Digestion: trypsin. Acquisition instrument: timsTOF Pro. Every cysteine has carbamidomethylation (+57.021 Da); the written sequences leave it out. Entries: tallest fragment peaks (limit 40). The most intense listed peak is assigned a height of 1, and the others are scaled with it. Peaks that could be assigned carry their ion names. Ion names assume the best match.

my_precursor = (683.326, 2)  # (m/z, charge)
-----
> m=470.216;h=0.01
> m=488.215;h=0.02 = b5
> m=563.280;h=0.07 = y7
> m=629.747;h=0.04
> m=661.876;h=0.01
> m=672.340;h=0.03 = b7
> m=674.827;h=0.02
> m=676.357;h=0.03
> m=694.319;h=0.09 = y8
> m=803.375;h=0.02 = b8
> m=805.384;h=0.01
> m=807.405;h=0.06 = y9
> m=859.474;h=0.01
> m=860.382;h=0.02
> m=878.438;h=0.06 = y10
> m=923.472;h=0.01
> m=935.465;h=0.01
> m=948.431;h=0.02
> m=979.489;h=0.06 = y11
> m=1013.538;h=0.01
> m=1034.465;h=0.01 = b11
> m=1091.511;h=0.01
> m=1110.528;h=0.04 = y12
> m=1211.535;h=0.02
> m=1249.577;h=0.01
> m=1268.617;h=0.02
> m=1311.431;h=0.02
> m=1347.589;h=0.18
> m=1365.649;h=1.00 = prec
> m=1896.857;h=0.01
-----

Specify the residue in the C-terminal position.
K, that is, lysine.

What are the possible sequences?
PGTMTALMGSSGAGK, 0.99

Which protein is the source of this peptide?
ABC transporter domain-containing protein (L914_07074, W2NL29), residues 1365 to 1379; it is shared, with other genes numbering 47.

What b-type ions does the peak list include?
b5, b7, b8 and b11.

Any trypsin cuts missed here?
The peptide contains none.

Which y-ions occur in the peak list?
y7, y8, y9, y10, y11 and y12.